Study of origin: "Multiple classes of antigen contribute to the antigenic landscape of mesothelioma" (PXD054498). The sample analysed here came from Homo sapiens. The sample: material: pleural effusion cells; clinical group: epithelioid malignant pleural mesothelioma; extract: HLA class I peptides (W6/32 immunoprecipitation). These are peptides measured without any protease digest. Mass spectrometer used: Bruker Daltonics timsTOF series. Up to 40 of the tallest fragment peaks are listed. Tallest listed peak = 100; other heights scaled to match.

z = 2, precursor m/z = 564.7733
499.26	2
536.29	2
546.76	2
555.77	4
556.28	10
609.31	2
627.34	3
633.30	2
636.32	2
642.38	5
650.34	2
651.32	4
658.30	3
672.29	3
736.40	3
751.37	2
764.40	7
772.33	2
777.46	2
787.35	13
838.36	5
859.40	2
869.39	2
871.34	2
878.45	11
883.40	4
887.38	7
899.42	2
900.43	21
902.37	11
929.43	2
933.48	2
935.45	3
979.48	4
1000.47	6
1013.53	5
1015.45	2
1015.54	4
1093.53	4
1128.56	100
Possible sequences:
#1 DIIERHNTM	0.99
Modifications: none; Precursor error: -6.5 ppm; Share of listed intensity explained: 33%; Bond coverage: 8 of 8; From protein: Breast cancer anti-estrogen resistance protein 3 (BCAR3, O75815); Neutral mass: 1127.532 Da
Peak annotations:
mz,ion
536.29,int IERH
555.77,p-H2O^2+
556.28,p-NH3^2+
627.34,b5
658.30,y5
736.40,a6
764.40,b6
787.35,y6
878.45,b7
883.40,y7-NH3
900.43,y7
979.48,b8
1013.53,y8